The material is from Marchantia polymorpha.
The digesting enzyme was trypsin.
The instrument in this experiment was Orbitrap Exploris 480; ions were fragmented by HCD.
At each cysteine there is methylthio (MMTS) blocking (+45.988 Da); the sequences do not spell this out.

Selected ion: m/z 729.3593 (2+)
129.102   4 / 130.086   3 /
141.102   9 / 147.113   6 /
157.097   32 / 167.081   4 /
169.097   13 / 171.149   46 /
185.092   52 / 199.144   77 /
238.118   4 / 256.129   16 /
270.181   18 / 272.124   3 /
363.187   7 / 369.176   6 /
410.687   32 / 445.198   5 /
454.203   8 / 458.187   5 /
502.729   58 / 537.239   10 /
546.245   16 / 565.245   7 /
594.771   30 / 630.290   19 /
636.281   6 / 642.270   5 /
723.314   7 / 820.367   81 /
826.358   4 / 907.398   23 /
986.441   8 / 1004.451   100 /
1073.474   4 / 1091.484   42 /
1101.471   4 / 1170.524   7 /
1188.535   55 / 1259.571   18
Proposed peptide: VVAPSPSPSASDSEK [confident, 99%]
Modified residues: none | Elemental formula: C61H100N16O25 | Calculated monoisotopic mass: 1456.7046 Da | Bond coverage: 11 of 14 | Protein match: RNA helicase (AXG93_2121s1020, A0A176WBH0) | Location: 19-33 | Observed mass: 1456.704 Da | Order not shown by the fragments: S11-D12, S13-E14
Fragment annotation:
129.102   4 y1-H2O+ / 130.086   3 y1-NH3+ /
141.102   9 internal-AP-CO / 147.113   6 y1+ /
157.097   32 internal-PS-CO / 167.081   4 internal-PS-H2O /
169.097   13 internal-AP / 171.149   46 a2+ /
185.092   52 internal-PS / 199.144   77 b2+ /
238.118   4 internal-APS-H2O / 256.129   16 internal-APS /
270.181   18 b3+ / 272.124   3 internal-SPS /
363.187   7 y3+ / 369.176   6 internal-PSPS /
410.687   32 y8++ / 445.198   5 y9-H2O++ /
454.203   8 y9++ / 458.187   5 internal-PSASD /
502.729   58 y10++ / 537.239   10 y11-H2O++ /
546.245   16 y11++ / 565.245   7 y5+ /
594.771   30 y12++ / 630.290   19 y13++ /
636.281   6 y6+ / 642.270   5 ? /
723.314   7 y7+ / 820.367   81 y8+ /
826.358   4 ? / 907.398   23 y9+ /
986.441   8 y10-H2O+ / 1004.451   100 y10+ /
1073.474   4 y11-H2O+ / 1091.484   42 y11+ /
1101.471   4 ? / 1170.524   7 y12-H2O+ /
1188.535   55 y12+ / 1259.571   18 y13+